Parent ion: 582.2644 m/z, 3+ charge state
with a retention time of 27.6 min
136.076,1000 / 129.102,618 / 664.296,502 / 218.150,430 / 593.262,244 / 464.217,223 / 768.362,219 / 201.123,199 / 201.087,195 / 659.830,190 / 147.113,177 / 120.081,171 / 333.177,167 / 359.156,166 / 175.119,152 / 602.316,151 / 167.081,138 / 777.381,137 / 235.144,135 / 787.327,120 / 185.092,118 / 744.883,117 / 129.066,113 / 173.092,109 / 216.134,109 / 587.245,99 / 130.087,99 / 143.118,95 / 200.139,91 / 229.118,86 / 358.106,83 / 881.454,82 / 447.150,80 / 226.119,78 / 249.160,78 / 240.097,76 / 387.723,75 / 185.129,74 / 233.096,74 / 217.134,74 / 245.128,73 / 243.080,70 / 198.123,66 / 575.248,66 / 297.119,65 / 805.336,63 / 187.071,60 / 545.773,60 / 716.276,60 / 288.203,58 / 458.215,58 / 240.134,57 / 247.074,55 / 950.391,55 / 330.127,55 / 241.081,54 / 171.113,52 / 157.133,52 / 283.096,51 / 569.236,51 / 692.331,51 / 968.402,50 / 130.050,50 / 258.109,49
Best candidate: EMSKEEAYIAEMDAK
Chance of being right: 99%
Calculated monoisotopic mass: 1743.7695 Da
Matched intensity: 62%
Cleavages seen: 8 of 14
Neutral mass: 1743.771 Da
Matched peaks:
- y1-H2O, 129.102
- y1-NH3, 130.087
- immonium Y, 136.076
- y1, 147.113
- internal IA-CO, 157.133
- internal EA-CO, 173.092
- internal IA, 185.129
- internal DA, 187.071
- internal SK-H2O, 198.123
- y2-H2O, 200.139
- internal EA, 201.087
- y2-NH3, 201.123
- internal SK, 216.134
- y2, 218.150
- a2, 233.096
- b2-H2O, 243.080
- internal MD, 247.074
- internal EEA, 330.127
- y3, 333.177
- y4, 464.217
- y5-H2O, 575.248
- b5-H2O, 587.245
- y5, 593.262
- y6, 664.296
- y7, 777.381
- b7-H2O, 787.327
- b7, 805.336
- b8-H2O, 950.391
- b8, 968.402

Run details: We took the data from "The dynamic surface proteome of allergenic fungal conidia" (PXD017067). Conditions of this sample: organism: Alternaria alternata; material: resting conidia. Proteins were proteolysed with trypsin. MS/MS acquired on Q Exactive.